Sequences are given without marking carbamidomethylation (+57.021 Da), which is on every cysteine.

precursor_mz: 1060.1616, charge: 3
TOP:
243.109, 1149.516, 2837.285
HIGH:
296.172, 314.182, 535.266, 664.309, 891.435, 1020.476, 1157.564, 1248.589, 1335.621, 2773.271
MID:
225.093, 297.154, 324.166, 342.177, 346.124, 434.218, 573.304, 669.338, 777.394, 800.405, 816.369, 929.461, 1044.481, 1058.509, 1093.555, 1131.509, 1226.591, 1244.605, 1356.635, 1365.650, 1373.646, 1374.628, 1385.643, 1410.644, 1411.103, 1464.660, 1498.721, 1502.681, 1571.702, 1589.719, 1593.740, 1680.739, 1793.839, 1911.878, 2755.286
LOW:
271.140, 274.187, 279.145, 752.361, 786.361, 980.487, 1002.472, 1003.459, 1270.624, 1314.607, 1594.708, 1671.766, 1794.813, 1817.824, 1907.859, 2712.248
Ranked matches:
1. ANGVPLFSSHM(+15.99)IDLSEESVEENIETCVR - 99%
Chemical formula: C133H212N36O50S2
Calculated monoisotopic mass: 3177.4594 Da
Cleavages seen: 17 of 27
Precursor neutral mass: 3177.463 Da
Peak identities: 274.187 is y2 | 434.218 is y3 | 535.266 is y4 | 664.309 is y5 | 777.394 is y6 | 891.435 is y7 | 1020.476 is y8 | 1149.516 is y9 | 1248.589 is y10 | 1335.621 is y11 | 1464.660 is y12 | 1680.739 is y14 | 2837.285 is y24 | 243.109 is b3 | 342.177 is b4 | 1270.624 is b12 | 1385.643 is b13 | 1502.681 is b27^2 | 1002.472 is y8-H2O | 1003.459 is y8-NH3 | 1131.509 is y9-H2O | 1410.644 is y24-NH3^2 | 324.166 is b4-H2O | 314.182 is a4 | 271.140 is int NGV | 346.124 is int SEE | 669.338 is int PLFSSH

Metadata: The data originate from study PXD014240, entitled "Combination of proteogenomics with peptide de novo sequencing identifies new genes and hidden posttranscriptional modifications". Species sampled: Sordaria macrospora. Sample details: strain: R19027 (wild type); genotype: wild type; genome: PRJNA391581; material: mycelium; time: 7 days; medium: BMM liquid medium; method: trypsin digestion, pH 8. The proteins were cleaved with trypsin.